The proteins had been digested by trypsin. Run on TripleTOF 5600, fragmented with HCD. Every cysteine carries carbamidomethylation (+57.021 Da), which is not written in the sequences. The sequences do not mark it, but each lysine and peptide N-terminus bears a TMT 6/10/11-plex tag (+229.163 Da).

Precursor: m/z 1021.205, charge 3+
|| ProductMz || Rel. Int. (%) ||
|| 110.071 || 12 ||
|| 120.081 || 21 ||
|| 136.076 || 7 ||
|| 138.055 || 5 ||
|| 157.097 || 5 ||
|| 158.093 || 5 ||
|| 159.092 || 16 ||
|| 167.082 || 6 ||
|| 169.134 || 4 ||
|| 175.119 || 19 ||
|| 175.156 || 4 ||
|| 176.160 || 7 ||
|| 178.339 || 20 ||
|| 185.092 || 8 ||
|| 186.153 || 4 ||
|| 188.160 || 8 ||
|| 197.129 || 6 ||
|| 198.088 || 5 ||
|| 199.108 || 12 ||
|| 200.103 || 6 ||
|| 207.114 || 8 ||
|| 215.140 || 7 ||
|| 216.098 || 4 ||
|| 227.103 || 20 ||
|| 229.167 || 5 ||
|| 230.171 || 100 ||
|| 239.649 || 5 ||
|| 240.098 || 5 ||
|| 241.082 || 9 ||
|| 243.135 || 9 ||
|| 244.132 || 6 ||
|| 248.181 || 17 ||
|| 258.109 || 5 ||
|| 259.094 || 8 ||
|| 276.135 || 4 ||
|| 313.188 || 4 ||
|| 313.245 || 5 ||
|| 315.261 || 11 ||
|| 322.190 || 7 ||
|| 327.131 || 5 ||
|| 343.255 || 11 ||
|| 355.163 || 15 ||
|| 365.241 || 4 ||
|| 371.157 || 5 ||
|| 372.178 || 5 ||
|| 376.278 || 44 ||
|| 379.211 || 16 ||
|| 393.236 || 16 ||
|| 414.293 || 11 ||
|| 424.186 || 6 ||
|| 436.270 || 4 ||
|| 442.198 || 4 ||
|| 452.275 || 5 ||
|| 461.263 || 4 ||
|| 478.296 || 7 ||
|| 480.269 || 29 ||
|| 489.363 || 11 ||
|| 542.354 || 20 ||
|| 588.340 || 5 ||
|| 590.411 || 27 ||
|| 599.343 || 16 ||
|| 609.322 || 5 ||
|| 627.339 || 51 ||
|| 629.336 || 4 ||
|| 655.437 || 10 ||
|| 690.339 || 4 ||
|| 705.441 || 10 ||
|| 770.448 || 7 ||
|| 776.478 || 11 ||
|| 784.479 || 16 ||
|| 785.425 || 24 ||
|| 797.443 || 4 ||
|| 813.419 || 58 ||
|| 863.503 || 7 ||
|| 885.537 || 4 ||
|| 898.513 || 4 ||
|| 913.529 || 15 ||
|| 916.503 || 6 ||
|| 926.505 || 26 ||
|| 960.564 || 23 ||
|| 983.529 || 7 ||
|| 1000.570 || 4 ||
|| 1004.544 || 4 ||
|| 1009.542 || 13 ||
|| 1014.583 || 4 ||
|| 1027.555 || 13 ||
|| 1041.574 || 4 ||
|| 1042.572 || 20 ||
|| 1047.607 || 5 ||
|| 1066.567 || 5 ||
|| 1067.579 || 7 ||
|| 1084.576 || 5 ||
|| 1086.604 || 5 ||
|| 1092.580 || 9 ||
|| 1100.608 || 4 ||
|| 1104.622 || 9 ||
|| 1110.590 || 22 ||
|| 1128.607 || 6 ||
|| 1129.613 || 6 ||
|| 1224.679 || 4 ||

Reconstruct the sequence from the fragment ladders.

The precursor, m/z 1021.205 with charge state 3+, has neutral mass 3060.593 Da.

y series, C-terminal end first, starting from the mass of water plus a proton (19.018):
y1 376.278: +357.260 = K(+229.16)
y2 489.363: +113.085 = L/I
y3 590.411: +101.048 = T
y4 705.441: +115.030 = D
y5 776.478: +71.037 = A
y6 863.503: +87.025 = S
y7 960.564: +97.061 = P
y9 1104.622: +144.058 = a gap (could be G + S, in either order)
The gap from the last y ion to the whole peptide (MH+) is 1956.98, which corresponds to a gap (residues unknown)

b ions in order from the N-terminus, measured from a proton (1.007):
b1 393.236: +392.229 = Y with the terminal +229.16
b2 480.269: +87.033 = S
b3 627.339: +147.070 = F
b4 813.419: +186.080 = W
b5 926.505: +113.086 = L/I
b6 1027.555: +101.050 = T
b7 1128.607: +101.052 = T

Given the precursor mass, the b ion at 1128.607 and the y ion at 1104.622 break bonds that are 829.38 apart: a gap (residues unknown)

Together the steps give YSFWLTT{829.38}{144.058}PSADTLK, with each open stretch written as its mass. Mass does not tell L from I, so L stands for either.

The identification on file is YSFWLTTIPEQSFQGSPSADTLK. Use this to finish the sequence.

829.38: IPEQSFQ, 829.397 by calculation
144.058: GS, 144.053 by calculation
Calculated mass 3060.585 Da; observed 3060.593 Da.

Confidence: 99%
Peak identities: 120.081 (imm. F), 136.076 (imm. Y), 157.097 (int. SP-CO), 159.092 (imm. W), 167.082 (int. SP-H2O), 185.092 (int. SP), 197.129 (int. LT-H2O), 198.088 (int. QS-H2O), 199.108 (int. PE-CO), 215.140 (int. LT), 216.098 (int. QS), 227.103 (int. PE), 230.171 (tag ion), 240.098 (int. EQ-H2O), 258.109 (int. EQ), 276.135 (int. FQ), 355.163 (int. PEQ), 365.241 (a1), 371.157 (int. PSAD), 376.278 (y1), 393.236 (b1), 442.198 (int. PEQS), 452.275 (a2), 480.269 (b2), 489.363 (y2), 590.411 (y3), 599.343 (a3), 609.322 (b3-H2O), 627.339 (b3), 705.441 (y4), 776.478 (y5), 785.425 (a4), 813.419 (b4), 863.503 (y6), 898.513 (a5), 926.505 (b5), 960.564 (y7), 1009.542 (b6-H2O), 1027.555 (b6), 1086.604 (y9-H2O), 1100.608 (a7), 1104.622 (y9), 1110.590 (b7-H2O), 1128.607 (b7), 1129.613 (b7 M+1)
Likely also present: IAQLEEELEEEQSNMELLNDRFR, 3+, precursor 1022.18. Ions: 175.119 (y1), 322.190 (y2), 414.293 (b2), 478.296 (y3), 542.354 (b3), 655.437 (b4), 784.479 (b5), 913.529 (b6), 1042.572 (b7)